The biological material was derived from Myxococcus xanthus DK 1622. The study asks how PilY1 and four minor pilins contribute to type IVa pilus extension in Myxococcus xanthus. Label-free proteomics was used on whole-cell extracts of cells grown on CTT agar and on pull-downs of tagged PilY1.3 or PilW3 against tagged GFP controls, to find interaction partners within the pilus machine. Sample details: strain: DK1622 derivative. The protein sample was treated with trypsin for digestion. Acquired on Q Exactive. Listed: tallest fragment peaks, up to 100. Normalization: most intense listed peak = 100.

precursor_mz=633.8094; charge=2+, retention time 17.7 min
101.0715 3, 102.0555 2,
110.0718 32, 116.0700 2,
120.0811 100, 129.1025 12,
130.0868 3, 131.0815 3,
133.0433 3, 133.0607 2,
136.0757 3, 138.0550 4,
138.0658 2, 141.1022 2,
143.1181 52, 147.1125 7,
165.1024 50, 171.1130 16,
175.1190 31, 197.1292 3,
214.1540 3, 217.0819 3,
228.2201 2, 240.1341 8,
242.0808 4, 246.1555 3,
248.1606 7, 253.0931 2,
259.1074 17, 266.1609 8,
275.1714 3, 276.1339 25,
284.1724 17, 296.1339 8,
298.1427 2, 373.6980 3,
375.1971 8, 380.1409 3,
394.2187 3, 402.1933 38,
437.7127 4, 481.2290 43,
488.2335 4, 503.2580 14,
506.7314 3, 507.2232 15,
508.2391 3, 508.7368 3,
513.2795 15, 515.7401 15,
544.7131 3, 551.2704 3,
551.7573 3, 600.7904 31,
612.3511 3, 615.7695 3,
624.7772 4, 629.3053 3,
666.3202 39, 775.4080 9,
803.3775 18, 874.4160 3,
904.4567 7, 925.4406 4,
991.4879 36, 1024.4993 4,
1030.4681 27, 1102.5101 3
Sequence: FQSEYVTQHK
ID confidence: 99%
Competing matches: -
Modified residues: none | Precursor mass error: +0.2 ppm | Share of listed intensity explained: 38% | Neutral mass: 1265.604 Da
Fragment ions: {"101.0715": "imm. Q", "102.0555": "imm. E", "110.0718": "imm. H", "120.0811": "imm. F", "129.1025": "y1-H2O+", "130.0868": "y1-NH3+", "136.0757": "imm. Y", "147.1125": "y1+", "259.1074": "b2-NH3+", "266.1609": "y2-H2O+", "276.1339": "b2+", "284.1724": "y2+", "394.2187": "y3-H2O+", "513.2795": "y4+", "551.2704": "y9-H2O++", "551.7573": "b9-H2O++", "612.3511": "y5+", "775.4080": "y6+", "904.4567": "y7+", "991.4879": "y8+", "1102.5101": "b9-H2O+"}